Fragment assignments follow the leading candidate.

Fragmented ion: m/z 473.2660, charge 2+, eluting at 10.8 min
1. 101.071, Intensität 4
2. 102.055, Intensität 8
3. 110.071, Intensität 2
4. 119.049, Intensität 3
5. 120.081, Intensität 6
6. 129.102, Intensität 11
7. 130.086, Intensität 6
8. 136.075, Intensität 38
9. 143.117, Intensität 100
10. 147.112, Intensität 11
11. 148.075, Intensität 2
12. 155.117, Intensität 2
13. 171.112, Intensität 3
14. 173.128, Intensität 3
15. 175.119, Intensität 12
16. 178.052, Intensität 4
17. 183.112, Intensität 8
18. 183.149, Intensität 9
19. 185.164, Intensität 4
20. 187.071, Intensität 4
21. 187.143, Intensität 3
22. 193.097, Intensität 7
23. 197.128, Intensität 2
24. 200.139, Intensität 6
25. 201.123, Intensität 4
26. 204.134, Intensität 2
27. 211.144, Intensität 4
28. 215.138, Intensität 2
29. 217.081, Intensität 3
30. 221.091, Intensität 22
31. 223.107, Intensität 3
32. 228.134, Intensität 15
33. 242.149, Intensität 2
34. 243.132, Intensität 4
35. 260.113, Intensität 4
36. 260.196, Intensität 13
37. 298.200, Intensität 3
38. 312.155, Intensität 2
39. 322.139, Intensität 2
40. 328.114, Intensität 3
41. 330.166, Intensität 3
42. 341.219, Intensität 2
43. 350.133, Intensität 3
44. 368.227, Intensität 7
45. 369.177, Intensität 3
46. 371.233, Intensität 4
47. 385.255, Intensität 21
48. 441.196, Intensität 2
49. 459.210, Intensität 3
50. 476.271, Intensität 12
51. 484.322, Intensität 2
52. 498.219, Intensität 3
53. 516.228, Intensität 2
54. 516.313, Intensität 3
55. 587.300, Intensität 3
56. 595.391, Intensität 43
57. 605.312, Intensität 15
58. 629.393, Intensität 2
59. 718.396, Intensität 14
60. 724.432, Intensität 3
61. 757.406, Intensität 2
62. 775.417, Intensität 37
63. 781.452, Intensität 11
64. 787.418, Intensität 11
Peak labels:
147.112: y1
260.196: y2
476.271: y4
605.312: y5
718.396: y6
775.417: y7
171.112: b1
228.134: b2
341.219: b3
129.102: y1-H2O
130.086: y1-NH3
587.300: y5-H2O
757.406: y7-H2O
143.117: a1
200.139: a2
215.138: internal-LE-CO
217.081: internal-ES
243.132: internal-LE
312.155: internal-LES-H2O
330.166: internal-LES
459.210: internal-LESE
102.055: immonium E
Best hit: [+57.0215]-LGLESELK (confidence 0.85)
Modifications: carbamidomethylation on the N-terminus
Chemical formula: C41H72N10O15
Error: -0.4 ppm
Intensity explained: 49%
Backbone bonds with an ion: 6 of 7
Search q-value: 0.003
Neutral mass: 944.517 Da
Residues the ladder does not order: S5-E6

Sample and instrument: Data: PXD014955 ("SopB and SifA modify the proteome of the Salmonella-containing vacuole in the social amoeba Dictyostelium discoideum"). Species listed for the study: Dictyostelium discoideum and Salmonella enterica subsp. enterica serovar Typhimurium str. 14028S. The study asks how the Salmonella Typhimurium effectors SopB and SifA remodel the Salmonella-containing vacuole in the amoeba Dictyostelium discoideum. Fractions enriched in the vacuoles were isolated from amoebae infected with wild-type, sopB or sifA bacteria and analysed by gel-fractionated shotgun proteomics. Sample details: fraction: gel slice 3. Digestion was done with trypsin. How were the spectra acquired? On Q Exactive, using HCD.